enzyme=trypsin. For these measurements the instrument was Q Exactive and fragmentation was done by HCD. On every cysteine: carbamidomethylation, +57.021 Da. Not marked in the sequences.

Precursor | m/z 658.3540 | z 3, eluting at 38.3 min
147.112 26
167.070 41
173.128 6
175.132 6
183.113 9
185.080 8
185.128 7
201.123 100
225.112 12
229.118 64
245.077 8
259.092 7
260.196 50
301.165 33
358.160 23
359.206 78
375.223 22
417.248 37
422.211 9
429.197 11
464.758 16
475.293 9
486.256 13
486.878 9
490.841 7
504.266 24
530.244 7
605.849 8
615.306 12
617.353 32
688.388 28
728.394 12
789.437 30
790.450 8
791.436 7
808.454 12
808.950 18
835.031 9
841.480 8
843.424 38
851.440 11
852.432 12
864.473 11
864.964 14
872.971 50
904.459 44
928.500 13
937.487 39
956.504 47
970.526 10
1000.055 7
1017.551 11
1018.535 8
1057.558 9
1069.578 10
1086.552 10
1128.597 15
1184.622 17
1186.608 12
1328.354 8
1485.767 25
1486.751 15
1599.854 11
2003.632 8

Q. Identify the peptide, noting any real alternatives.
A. VEETIRDILDTAIEDIK, 99%

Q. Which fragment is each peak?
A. 147.112 = y1, 185.128 = int(AI), 201.123 = a2, 229.118 = b2, 245.077 = int(ED), 259.092 = int(EE), 260.196 = y2, 358.160 = b3, 375.223 = y3, 422.211 = b7++, 429.197 = int(AIED), 486.256 = y4-H2O, 504.266 = y4, 617.353 = y5, 688.388 = y6, 728.394 = b6, 789.437 = y7, 808.454 = y14++, 808.950 = y14++ 13C, 843.424 = b7, 872.971 = y15++, 904.459 = y8, 928.500 = y16-H2O++, 937.487 = y16++, 956.504 = b8, 1017.551 = y9, 1069.578 = b9, 1184.622 = b10

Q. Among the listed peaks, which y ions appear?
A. y1, y2, y3, y4, y5, y6, y7, y8, y9, y14, y15 and y16.

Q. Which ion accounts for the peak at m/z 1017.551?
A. m/z 1017.551 is y9: the last 9 residues (LDTAIEDIK), charge 1+.

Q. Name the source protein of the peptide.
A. Glycerophosphodiester phosphodiesterase GDPDL4 (GDPDL4, Q9FJ62, Arabidopsis thaliana), residues 566 to 582; the same sequence is also encoded elsewhere (other genes: 3).